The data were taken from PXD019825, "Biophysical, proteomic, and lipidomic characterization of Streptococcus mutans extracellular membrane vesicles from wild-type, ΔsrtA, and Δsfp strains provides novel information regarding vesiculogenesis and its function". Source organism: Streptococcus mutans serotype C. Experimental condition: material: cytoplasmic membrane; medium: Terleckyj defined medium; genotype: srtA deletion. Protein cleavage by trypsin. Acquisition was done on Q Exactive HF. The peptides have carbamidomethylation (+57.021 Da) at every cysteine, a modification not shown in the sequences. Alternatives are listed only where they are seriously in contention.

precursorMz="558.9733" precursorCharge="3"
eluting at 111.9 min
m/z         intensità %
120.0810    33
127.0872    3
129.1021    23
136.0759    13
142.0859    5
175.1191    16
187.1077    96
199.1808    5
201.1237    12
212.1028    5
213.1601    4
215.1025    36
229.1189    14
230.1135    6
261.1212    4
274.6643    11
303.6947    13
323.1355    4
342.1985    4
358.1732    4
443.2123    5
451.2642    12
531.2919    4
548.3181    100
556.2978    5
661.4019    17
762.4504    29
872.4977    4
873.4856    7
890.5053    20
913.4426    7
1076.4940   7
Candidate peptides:
1. DVLDLTQQTLPYLR: 99%
Mods: none | Elemental formula: C75H123N19O24 | Monoisotopic mass: 1673.8988 Da | Precursor error: -0.5 ppm | Matched intensity: 80% | Backbone bonds with an ion: 9 of 13 | Protein match: Sensor protein LytS (lytS, Q8DVB6) | Position in protein: 215-228 | Organism: Streptococcus mutans | Order not shown by the fragments: D1-V2, L3-D4, T6-Q7, Y12-L13
Fragment annotation: y4 (548.3181) | a2 (187.1077) | b2 (215.1025) | y6 (762.4504) | y7 (890.5053) | y5 (661.4019) | y1 (175.1191) | LD internal (229.1189) | immonium Y (136.0759) | LD-CO internal (201.1237) | y3 (451.2642) | y4++ (274.6643) | y7-NH3 (873.4856) | TQ internal (230.1135) | b5 (556.2978) | b4 (443.2123) | TQ-H2O internal (212.1028) | PY internal (261.1212) | y7-H2O (872.4977) | y4-NH3 (531.2919) | VL internal (213.1601) | TQQ internal (358.1732)